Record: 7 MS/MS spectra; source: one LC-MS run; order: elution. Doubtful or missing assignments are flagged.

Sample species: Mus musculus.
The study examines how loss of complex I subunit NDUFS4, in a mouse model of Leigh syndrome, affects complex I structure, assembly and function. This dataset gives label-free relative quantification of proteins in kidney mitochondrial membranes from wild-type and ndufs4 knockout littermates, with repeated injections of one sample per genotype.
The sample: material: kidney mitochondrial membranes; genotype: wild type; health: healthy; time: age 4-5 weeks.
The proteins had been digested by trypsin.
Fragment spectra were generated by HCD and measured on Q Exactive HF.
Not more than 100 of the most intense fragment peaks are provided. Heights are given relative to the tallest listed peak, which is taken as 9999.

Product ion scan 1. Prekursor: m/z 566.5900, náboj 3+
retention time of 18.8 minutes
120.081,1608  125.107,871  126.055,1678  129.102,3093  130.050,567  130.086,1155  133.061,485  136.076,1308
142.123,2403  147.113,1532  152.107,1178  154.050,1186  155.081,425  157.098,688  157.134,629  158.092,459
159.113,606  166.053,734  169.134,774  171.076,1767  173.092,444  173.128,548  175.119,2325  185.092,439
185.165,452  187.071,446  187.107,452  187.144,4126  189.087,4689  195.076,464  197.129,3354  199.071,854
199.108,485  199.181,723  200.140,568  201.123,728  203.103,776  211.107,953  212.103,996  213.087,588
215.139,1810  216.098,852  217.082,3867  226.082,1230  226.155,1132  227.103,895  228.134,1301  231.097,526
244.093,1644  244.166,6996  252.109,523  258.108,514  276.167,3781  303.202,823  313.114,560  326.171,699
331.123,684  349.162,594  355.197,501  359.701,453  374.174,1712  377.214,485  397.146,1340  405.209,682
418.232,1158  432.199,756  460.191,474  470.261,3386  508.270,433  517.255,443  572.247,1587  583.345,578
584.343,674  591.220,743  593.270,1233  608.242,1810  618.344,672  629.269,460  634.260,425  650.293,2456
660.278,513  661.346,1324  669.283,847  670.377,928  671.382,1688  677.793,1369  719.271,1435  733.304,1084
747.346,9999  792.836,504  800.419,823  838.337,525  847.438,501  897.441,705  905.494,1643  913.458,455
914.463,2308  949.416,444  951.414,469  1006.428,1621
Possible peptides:
1. LTEPNHGSDPGGMETR: high
PTMs: none
Precursor mass error: +0.4 ppm
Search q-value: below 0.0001
From protein: Glutaryl-CoA dehydrogenase, mitochondrial (Gcdh, Q60759)
Residues the ladder does not order: G7-D9, G12-M13
Annotation:
m/z 747.346: y7
m/z 187.144: a2
m/z 276.167: y2
m/z 197.129: b2-H2O
m/z 650.293: y6
m/z 175.119: y1
m/z 215.139: b2
m/z 608.242: int(PNHGSD)
m/z 374.174: y7^2
m/z 1006.428: y10
m/z 572.247: y11^2
m/z 677.793: y13^2
m/z 397.146: int(HGSD)
m/z 593.270: y5
m/z 733.304: y14-H2O^2
m/z 212.103: int(PGG)
m/z 669.283: y13-NH3^2
m/z 326.171: b3-H2O
m/z 405.209: y3
m/z 349.162: int(PNH)
m/z 792.836: y15^2
m/z 951.414: b9
m/z 629.269: y12^2
m/z 158.092: y1-NH3

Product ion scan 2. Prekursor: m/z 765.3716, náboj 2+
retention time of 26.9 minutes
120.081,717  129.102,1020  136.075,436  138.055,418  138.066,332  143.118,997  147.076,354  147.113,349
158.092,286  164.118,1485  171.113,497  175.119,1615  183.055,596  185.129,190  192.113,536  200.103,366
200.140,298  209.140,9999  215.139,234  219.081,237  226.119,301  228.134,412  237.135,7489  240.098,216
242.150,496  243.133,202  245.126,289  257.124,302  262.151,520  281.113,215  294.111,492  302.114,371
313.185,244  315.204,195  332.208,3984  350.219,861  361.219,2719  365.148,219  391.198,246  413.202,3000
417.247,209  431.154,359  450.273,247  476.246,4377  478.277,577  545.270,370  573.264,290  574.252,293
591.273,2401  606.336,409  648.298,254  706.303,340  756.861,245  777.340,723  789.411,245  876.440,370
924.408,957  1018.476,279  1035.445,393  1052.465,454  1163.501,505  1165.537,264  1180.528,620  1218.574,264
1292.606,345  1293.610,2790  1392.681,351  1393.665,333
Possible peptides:
1. HVLQQFADN[Deamidated]DVSR: high
PTMs: deamidation on N9
Precursor mass error: +1.1 ppm
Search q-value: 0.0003
From protein: Peroxisomal multifunctional enzyme type 2 (Hsd17b4, P51660)
Residues the ladder does not order: none
Annotation:
m/z 209.140: a2
m/z 237.135: b2
m/z 476.246: y4
m/z 332.208: b3-H2O
m/z 1293.610: y11
m/z 361.219: y3
m/z 591.273: y5
m/z 175.119: y1
m/z 924.408: y8
m/z 350.219: b3
m/z 777.340: y7
m/z 120.081: imm. F
m/z 1180.528: y10
m/z 478.277: b4
m/z 262.151: y2
m/z 1163.501: y10-NH3
m/z 242.150: int(LQ)
m/z 1052.465: y9
m/z 606.336: b5
m/z 1035.445: y9-NH3
m/z 1392.681: y12
m/z 706.303: y6
m/z 257.124: int(QQ)
m/z 574.252: y5-NH3
m/z 573.264: y5-H2O
m/z 245.126: y2-NH3
m/z 158.092: y1-NH3
m/z 756.861: p-NH3^2

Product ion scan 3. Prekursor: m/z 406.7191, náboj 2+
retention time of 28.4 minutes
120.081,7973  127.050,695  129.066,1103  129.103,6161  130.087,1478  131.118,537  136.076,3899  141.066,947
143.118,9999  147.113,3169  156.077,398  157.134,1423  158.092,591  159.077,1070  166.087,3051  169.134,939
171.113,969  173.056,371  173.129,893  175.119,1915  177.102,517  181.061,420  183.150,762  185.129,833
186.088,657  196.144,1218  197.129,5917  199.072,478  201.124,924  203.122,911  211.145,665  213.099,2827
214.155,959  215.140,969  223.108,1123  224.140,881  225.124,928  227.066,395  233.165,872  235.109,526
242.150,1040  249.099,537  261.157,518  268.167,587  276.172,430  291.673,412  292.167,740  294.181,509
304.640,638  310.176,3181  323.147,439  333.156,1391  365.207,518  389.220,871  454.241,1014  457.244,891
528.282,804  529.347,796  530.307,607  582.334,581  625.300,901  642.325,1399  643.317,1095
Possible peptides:
1. GLNAFYK: high
PTMs: none
Precursor mass error: +1.0 ppm
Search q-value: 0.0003
From protein: Solute carrier family 25 member 3 (Slc25a3, Q8VEM8)
Residues the ladder does not order: G1-L2
Annotation:
m/z 143.118: a2
m/z 120.081: imm. F
m/z 129.103: y1-H2O
m/z 136.076: imm. Y
m/z 310.176: y2
m/z 147.113: y1
m/z 130.087: y1-NH3
m/z 642.325: y5
m/z 333.156: int(NAF)
m/z 171.113: b2
m/z 625.300: y5-NH3
m/z 457.244: y3
m/z 528.282: y4
m/z 292.167: y2-H2O

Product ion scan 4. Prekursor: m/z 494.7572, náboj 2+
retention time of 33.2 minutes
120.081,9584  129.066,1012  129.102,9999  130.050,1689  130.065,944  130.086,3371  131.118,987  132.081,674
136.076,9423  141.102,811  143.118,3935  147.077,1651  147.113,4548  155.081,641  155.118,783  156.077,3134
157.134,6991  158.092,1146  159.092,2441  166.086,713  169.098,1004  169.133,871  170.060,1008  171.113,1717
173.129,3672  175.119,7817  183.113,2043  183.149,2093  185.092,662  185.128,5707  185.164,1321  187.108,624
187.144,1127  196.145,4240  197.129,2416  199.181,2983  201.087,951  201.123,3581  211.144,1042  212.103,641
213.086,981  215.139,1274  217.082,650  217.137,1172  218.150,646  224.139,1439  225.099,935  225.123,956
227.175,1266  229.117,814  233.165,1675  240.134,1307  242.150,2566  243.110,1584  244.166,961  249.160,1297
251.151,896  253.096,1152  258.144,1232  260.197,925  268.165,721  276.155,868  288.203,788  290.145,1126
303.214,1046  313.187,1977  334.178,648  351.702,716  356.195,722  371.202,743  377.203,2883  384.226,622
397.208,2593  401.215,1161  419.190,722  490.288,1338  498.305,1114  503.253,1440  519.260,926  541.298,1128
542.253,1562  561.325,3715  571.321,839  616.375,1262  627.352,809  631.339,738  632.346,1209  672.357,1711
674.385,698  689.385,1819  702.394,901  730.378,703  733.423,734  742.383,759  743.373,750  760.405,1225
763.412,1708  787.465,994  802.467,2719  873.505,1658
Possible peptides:
1. AVYLGELSH: medium
Annotation:
m/z 136.076: imm. Y
m/z 143.118: a2
m/z 156.077: y1
m/z 171.113: b2
m/z 243.110: y2
m/z 542.253: y5
m/z 225.099: y2-H2O
m/z 356.195: y3
m/z 334.178: b3

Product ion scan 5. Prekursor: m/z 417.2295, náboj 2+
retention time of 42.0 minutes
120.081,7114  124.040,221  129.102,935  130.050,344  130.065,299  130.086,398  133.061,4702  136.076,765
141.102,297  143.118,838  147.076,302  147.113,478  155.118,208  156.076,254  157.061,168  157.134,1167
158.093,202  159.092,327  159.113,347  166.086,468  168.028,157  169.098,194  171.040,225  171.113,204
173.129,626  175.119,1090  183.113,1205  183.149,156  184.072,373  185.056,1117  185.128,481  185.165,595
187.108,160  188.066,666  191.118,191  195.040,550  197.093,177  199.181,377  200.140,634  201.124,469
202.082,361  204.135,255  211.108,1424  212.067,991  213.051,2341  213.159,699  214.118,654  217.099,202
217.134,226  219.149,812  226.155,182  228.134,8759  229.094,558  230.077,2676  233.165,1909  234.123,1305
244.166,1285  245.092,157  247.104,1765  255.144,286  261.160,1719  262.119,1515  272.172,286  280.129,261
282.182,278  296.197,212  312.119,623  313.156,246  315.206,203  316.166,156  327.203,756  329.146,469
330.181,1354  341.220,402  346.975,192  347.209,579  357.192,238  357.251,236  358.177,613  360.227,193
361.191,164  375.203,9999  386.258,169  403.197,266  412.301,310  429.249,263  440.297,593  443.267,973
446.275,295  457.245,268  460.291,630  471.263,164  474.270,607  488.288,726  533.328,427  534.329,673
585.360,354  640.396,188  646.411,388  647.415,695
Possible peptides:
1. INFLVNN: fairly high
PTMs: none
Precursor mass error: +0.2 ppm
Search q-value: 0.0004
From protein: Peroxisomal trans-2-enoyl-CoA reductase (Pecr, Q99MZ7)
Residues the ladder does not order: I1-N2
Annotation:
m/z 375.203: b3
m/z 228.134: b2
m/z 120.081: imm. F
m/z 133.061: y1
m/z 230.077: y2-NH3
m/z 233.165: int(FL-CO)
m/z 247.104: y2
m/z 261.160: int(FL)
m/z 262.119: int(NF)
m/z 211.108: b2-NH3
m/z 234.123: int(NF-CO)
m/z 327.203: int(LVN)
m/z 488.288: b4
m/z 213.159: int(LV)
m/z 214.118: int(VN)
m/z 200.140: a2
m/z 460.291: a4
m/z 358.177: b3-NH3
m/z 474.270: int(NFLV)
m/z 185.165: int(LV-CO)
m/z 347.209: a3
m/z 229.094: y2-H2O
m/z 329.146: y3-NH3
m/z 357.192: b3-H2O
m/z 360.227: int(FLV)
m/z 471.263: b4-NH3

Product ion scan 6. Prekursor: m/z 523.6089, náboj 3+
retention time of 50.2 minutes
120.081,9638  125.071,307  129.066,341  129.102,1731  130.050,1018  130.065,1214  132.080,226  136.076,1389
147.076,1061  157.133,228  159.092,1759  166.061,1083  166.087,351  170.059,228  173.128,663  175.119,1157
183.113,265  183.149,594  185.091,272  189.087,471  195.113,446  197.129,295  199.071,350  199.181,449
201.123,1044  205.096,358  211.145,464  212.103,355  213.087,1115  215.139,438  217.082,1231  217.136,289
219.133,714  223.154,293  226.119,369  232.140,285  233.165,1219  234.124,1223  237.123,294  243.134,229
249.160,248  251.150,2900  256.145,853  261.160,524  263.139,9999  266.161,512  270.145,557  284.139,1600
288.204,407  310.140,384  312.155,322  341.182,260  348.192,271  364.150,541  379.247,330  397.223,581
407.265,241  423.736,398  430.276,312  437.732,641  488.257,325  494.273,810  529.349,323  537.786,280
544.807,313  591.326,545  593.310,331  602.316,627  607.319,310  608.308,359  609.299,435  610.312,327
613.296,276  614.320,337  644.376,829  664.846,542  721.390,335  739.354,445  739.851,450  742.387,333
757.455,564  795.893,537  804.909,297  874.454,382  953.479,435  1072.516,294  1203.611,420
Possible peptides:
1. IHKPDPWLSEFLS: high
PTMs: none
Precursor mass error: +0.9 ppm
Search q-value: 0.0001
From protein: Peroxisomal bifunctional enzyme (Ehhadh, Q9DBM2)
Residues the ladder does not order: I1-H2, P4-D5, P6-W7, L12-S13
Annotation:
m/z 120.081: imm. F
m/z 251.150: b2
m/z 159.092: imm. W
m/z 201.123: y2-H2O
m/z 494.273: b8^2
m/z 219.133: y2
m/z 437.732: b7^2
m/z 602.316: b10^2
m/z 397.223: int(PWL)
m/z 591.326: b5
m/z 364.150: int(SEF)
m/z 609.299: int(PDPWL)
m/z 1203.611: b10
m/z 310.140: int(PDP)
m/z 874.454: b7
m/z 593.310: b10-H2O^2
m/z 379.247: b3
m/z 223.154: a2
m/z 537.786: b9^2
m/z 613.296: int(PWLSE)
m/z 348.192: y3-H2O
m/z 341.182: int(KPD)

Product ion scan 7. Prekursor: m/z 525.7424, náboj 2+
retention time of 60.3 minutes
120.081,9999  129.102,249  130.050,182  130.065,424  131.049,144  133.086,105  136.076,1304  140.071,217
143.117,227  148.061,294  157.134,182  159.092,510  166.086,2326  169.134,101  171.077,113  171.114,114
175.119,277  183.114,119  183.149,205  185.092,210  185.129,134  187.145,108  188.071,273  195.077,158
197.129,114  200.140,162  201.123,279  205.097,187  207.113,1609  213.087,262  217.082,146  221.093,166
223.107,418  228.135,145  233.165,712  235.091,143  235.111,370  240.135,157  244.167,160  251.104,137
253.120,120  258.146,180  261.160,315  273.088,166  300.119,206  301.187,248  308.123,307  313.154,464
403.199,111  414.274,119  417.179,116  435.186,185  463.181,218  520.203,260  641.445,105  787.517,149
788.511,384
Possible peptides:
1. ETSYGLSFF: very low
Annotation:
m/z 120.081: imm. F
m/z 166.086: y1
m/z 136.076: imm. Y
m/z 313.154: y2
m/z 223.107: int(SY-CO)
m/z 308.123: int(SYG)
m/z 201.123: int(LS)
m/z 213.087: b2-H2O
m/z 520.203: b5-H2O
m/z 143.117: int(GL-CO)
m/z 463.181: b4-H2O
m/z 300.119: b3-H2O
m/z 258.146: int(GLS)
m/z 221.093: int(YG)
m/z 240.135: int(GLS-H2O)
m/z 251.104: int(SY)
m/z 183.114: int(LS-H2O)
m/z 171.114: int(GL)